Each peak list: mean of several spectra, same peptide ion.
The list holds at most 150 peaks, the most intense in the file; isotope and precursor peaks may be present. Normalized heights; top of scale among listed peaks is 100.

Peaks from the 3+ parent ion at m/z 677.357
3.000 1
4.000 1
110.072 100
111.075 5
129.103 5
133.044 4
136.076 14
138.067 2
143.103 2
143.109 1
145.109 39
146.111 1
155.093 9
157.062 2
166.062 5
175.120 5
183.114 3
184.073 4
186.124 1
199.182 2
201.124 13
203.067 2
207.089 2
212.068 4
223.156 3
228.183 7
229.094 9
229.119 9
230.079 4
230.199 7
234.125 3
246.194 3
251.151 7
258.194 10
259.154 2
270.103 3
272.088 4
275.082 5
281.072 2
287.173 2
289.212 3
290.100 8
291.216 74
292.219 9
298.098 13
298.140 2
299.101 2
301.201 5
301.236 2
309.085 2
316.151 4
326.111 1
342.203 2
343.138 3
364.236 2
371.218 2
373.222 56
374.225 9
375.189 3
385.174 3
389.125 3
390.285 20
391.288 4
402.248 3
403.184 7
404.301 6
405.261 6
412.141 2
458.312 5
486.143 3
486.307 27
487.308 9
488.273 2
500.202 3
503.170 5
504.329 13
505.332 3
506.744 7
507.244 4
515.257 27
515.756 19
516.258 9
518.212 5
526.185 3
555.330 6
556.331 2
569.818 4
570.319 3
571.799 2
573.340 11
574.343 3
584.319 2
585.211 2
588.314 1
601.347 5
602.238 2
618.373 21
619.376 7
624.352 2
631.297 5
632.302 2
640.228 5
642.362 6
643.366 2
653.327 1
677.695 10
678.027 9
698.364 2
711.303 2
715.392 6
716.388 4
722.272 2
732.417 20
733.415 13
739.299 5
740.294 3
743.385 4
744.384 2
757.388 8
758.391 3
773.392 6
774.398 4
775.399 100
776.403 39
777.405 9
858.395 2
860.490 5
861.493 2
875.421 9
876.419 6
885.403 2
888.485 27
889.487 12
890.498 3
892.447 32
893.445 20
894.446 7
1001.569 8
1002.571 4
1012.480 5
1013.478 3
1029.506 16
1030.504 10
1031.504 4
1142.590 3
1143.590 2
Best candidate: [+144.1021]-IDISSDIIHC[+57.0215]NNNVK[+144.1021] (prob. 99%)
PTMs: an iTRAQ 4-plex tag on the N-terminus, carbamidomethylation on C10 and an iTRAQ 4-plex tag on K15; Monoisotopic mass: 2029.0506 Da; Bond coverage: 13 of 14; Residues the ladder does not order: S5-D6
Assignments: 110.072 imm H, 111.075 imm H iso1, 133.044 imm C(cam), 145.109 intact tag, 146.111 intact tag iso1, 183.114 internal-IS-H2O, 201.124 internal-IS, 203.067 internal-SD, 223.156 internal-IH-CO, 229.094 internal-NN, 229.119 internal-DI, 230.199 a1, 251.151 internal-IH, 258.194 b1, 270.103 internal-HC[+57.0215]-CO, 272.088 internal-SSD-H2O, 275.082 internal-C[+57.0215]N, 290.100 internal-SSD, 291.216 y1, 292.219 y1 iso1, 298.098 internal-HC[+57.0215], 298.140 internal-DIS-H2O, 299.101 internal-HC[+57.0215] iso1, 316.151 internal-DIS, 342.203 internal-DII, 343.138 internal-NNN, 364.236 internal-IIH, 373.222 b2, 374.225 b2 iso1, 389.125 internal-C[+57.0215]NN, 390.285 y2, 391.288 y2 iso1, 403.184 internal-DISS, 412.141 internal-HC[+57.0215]N, 458.312 a3, 486.307 b3, 487.308 b3 iso1, 503.170 internal-C[+57.0215]NNN, 504.329 y3, 505.332 y3 iso1, 506.744 y7-NH3++, 507.244 y7-NH3++ iso1, 515.257 y7++, 515.756 y7++ iso1, 516.258 y7++ iso2, 526.185 internal-HC[+57.0215]NN, 555.330 b4-H2O, 556.331 b4-H2O iso1, 569.818 b9++, 570.319 b9++ iso1, 571.799 y8++, 573.340 b4, 574.343 b4 iso1, 601.347 y4-NH3, 618.373 y4, 619.376 y4 iso1, 642.362 b5-H2O, 643.366 b5-H2O iso1, 715.392 y5-NH3, 716.388 y5-NH3 iso1, 732.417 y5, 733.415 y5 iso1, 757.388 b6-H2O, 758.391 b6-H2O iso1, 775.399 b6, 776.403 b6 iso1, 777.405 b6 iso2, 860.490 a7, 861.493 a7 iso1, 875.421 y6-NH3, 876.419 y6-NH3 iso1, 888.485 b7, 889.487 b7 iso1, 890.498 b7 iso2, 892.447 y6, 893.445 y6 iso1, 894.446 y6 iso2, 1001.569 b8, 1002.571 b8 iso1, 1012.480 y7-NH3, 1013.478 y7-NH3 iso1, 1029.506 y7, 1030.504 y7 iso1, 1031.504 y7 iso2, 1142.590 y8, 1143.590 y8 iso1

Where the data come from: Derived from Plasmodium falciparum. Note that fragmentation was by HCD.